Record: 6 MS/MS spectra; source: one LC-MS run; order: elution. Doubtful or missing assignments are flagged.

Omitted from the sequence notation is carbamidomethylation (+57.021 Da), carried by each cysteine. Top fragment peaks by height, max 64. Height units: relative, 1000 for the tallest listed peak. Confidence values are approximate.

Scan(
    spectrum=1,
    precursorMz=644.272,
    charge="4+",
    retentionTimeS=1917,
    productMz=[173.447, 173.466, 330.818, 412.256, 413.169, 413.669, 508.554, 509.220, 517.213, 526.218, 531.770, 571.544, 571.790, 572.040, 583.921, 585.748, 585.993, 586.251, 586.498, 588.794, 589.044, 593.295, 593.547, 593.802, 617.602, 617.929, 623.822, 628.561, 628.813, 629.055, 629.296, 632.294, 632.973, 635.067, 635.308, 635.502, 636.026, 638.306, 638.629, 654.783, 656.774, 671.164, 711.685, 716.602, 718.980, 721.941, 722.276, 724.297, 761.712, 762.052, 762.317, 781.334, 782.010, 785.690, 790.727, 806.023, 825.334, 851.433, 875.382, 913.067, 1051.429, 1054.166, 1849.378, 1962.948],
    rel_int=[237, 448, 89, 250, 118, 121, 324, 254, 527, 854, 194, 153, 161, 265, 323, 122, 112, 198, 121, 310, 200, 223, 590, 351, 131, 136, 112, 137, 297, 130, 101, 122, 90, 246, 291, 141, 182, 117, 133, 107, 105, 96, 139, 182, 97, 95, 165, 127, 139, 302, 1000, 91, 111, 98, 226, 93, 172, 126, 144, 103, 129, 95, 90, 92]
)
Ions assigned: none
Suggested sequence: none found

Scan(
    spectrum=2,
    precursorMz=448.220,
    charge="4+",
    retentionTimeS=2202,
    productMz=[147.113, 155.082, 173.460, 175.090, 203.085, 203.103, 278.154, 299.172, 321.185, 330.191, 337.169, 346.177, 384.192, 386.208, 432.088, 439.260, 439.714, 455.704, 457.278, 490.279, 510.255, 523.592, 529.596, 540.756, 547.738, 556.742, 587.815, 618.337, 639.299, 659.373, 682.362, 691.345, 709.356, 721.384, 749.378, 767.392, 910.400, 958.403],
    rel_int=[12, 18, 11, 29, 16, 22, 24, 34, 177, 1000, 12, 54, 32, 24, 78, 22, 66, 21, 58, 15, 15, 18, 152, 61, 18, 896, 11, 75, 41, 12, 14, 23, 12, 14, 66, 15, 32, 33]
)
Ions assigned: none
Suggested sequence: no confident match

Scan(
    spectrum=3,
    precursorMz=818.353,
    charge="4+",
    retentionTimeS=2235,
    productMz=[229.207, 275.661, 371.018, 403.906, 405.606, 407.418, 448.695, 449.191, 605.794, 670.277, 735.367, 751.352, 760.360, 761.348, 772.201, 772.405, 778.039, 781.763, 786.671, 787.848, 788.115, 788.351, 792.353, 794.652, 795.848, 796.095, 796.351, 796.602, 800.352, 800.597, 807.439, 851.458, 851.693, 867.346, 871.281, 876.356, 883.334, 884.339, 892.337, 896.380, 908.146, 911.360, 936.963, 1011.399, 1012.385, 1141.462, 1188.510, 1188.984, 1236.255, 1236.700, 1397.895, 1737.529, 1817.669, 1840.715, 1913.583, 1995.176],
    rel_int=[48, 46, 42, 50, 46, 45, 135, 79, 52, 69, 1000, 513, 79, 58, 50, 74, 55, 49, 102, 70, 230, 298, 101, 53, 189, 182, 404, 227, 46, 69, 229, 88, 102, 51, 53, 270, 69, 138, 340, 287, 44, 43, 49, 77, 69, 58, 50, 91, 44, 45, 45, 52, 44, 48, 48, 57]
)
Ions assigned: none
Suggested sequence: no peptide assigned

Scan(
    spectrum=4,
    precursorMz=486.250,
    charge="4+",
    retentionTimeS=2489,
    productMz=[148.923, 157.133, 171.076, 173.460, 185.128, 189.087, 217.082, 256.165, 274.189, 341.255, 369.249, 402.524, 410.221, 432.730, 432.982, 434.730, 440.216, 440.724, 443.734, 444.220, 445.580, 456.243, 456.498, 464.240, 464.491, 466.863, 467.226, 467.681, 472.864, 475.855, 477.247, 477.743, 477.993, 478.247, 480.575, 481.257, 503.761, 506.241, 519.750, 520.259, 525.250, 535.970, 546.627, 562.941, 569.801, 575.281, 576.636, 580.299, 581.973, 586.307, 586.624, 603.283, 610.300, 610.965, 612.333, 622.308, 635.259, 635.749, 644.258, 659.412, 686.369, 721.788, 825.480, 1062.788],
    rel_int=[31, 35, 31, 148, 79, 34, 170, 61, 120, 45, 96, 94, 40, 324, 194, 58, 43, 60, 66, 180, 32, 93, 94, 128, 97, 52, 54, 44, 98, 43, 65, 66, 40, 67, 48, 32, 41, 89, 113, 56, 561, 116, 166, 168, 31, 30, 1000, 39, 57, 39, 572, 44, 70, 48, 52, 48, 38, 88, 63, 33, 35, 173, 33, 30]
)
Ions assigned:
| m/z | ion |
|---|---|
| 444.220 | y_12+++ |
| 506.241 | y_14+++ +AD |
| 525.250 | y_15+++ +G |
| 562.941 | y_16+++ +L |
| 586.624 | y_17+++ +A |
| 440.216 | y_17++++ |
| 610.300 | y_18+++ +A |
| 185.128 | b_2 +LA |
| 256.165 | b_3 +A |
| 369.249 | b_4 +L |
| 612.333 | b_7 +GAD |
| 157.133 | a_2 |
| 341.255 | a_4 |
Suggested sequence: LAALGADPATRDSDAEGRR (prob. 0.50)

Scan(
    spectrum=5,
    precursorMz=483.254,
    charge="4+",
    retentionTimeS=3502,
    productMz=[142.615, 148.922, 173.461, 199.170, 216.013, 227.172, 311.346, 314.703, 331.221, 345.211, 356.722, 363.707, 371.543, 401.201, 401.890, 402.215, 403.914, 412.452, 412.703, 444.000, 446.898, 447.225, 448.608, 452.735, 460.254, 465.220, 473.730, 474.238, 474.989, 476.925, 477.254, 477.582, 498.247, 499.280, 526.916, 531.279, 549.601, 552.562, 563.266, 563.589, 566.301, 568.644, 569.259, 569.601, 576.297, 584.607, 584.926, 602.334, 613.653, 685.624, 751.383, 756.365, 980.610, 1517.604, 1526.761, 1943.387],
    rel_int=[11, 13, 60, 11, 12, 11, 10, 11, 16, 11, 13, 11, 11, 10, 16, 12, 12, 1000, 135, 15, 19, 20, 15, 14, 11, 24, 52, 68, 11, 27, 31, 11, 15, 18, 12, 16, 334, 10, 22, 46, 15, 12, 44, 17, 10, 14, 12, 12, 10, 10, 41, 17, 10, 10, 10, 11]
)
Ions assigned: none
Suggested sequence: not identified

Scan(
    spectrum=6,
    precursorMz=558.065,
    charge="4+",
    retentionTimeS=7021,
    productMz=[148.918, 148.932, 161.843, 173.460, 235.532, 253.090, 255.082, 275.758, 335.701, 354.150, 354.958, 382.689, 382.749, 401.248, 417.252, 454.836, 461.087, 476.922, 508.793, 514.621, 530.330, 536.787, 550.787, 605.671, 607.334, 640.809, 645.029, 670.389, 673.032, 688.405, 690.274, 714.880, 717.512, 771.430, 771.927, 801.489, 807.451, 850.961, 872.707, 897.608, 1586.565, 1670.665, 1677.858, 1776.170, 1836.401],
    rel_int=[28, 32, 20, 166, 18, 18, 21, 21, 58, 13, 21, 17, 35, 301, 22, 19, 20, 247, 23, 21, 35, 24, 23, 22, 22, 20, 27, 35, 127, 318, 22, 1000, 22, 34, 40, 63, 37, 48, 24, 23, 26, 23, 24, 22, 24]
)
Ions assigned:
| m/z | ion |
|---|---|
| 714.880 | y_12++ |
| 476.922 | y_12+++ |
| 514.621 | y_13+++ +I |
| 673.032 | y_18+++ |
| 417.252 | b_4 |
| 530.330 | b_5 +I |
| 688.405 | b_7 +SA |
| 801.489 | b_8 +I |
| 670.389 | b_7-H2O |
Suggested sequence: LVGFISAIPANIHIYDTEKK (prob. 0.90)
Matched intensity: 58%
Cleavages seen: 5 of 19

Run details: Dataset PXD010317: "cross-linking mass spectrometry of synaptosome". In terms of species, the sample is from Mus musculus. Sample details: run type: fraction series; strain: C57BL/6; material: cerebellum; extract: synaptosome fraction; treatment: DSSO cross-linking; fraction: SCX fraction 17. Cleaved with trypsin. The instrument in this experiment was LTQ Orbitrap Elite; ions were fragmented by CID.